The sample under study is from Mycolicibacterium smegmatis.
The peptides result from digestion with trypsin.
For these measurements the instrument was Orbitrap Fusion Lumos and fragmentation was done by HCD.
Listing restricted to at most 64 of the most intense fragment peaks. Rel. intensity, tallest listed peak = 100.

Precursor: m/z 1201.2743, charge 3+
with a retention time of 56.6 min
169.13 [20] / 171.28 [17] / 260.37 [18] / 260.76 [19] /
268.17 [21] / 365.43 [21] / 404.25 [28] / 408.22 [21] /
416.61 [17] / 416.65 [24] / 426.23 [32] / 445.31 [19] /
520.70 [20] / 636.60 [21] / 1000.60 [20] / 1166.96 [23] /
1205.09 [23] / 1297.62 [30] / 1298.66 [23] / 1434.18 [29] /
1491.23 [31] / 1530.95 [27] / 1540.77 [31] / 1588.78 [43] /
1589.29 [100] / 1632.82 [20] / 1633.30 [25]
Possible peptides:
  GPLASPVLSADGQTVYVSGRDEQLWALNSADGTVK (confidence 0.60)
  something else (confidence 0.40)
Labelled peaks:
- y4, 404.25
- y22++, 1205.09
- y24++ +GQ, 1297.62
- y27++ +SAD, 1434.18
- y30++ +PVL, 1588.78
- b3 +GPL, 268.17
- b5 +AS, 426.23
- b5-H2O, 408.22
- y30++ isotope, 1589.29